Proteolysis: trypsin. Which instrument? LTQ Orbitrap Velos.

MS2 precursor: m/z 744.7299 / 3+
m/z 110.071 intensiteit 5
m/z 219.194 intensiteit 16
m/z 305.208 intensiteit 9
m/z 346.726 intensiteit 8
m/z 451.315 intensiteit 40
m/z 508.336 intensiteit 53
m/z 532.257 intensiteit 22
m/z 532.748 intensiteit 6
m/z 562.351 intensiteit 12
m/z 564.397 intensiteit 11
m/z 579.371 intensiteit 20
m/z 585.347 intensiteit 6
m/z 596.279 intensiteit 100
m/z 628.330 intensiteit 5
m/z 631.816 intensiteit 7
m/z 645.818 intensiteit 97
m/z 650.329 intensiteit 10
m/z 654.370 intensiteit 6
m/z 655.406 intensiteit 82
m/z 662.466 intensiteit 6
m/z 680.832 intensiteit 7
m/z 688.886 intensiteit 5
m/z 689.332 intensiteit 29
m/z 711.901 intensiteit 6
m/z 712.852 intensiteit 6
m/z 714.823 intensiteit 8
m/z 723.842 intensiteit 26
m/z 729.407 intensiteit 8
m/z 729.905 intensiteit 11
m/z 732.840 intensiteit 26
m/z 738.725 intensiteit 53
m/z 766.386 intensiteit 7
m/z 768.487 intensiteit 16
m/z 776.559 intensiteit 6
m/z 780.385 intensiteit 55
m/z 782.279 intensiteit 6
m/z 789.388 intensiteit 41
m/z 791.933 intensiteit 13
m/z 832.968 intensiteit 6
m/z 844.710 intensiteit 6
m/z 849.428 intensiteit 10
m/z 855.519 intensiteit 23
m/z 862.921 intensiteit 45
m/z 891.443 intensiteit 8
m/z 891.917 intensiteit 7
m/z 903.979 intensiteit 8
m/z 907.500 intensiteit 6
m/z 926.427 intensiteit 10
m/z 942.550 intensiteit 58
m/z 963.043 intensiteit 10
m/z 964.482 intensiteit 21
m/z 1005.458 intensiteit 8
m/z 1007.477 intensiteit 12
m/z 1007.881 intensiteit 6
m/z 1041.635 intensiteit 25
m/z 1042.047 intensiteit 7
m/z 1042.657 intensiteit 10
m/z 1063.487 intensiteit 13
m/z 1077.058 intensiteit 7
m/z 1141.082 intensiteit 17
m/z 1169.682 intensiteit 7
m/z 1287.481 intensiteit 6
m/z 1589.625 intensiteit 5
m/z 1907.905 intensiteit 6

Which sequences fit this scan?
[+304.2054]-TEDFEHQVSSLFGK[+304.2054] - very high, 99%

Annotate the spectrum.
- 596.28: b7²⁺
- 645.82: b8²⁺
- 655.41: y3
- 942.55: y6
- 780.39: b11-H2O²⁺
- 508.34: y2
- 738.73: p-H2O³⁺
- 862.92: b12²⁺
- 789.39: b11²⁺
- 451.32: y1
- 689.33: b9²⁺
- 732.84: b10²⁺
- 723.84: b10-H2O²⁺
- 1041.64: y7
- 855.52: y5
- 532.26: b6²⁺
- 768.49: y4
- 1063.49: b6
- 791.93: y11²⁺
- 926.43: b5
- 849.43: y12²⁺
- 650.33: b3
- 891.44: b13²⁺
- 1169.68: y8
- 585.35: y8²⁺
- 110.07: immonium H

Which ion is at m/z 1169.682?
Peak m/z 1169.682 -> y8: the last 8 residues (QVSSLFGK), charge 1+.

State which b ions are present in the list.
b3, b5, b6, b7, b8, b9, b10, b11, b12 and b13.

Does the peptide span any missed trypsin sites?
No.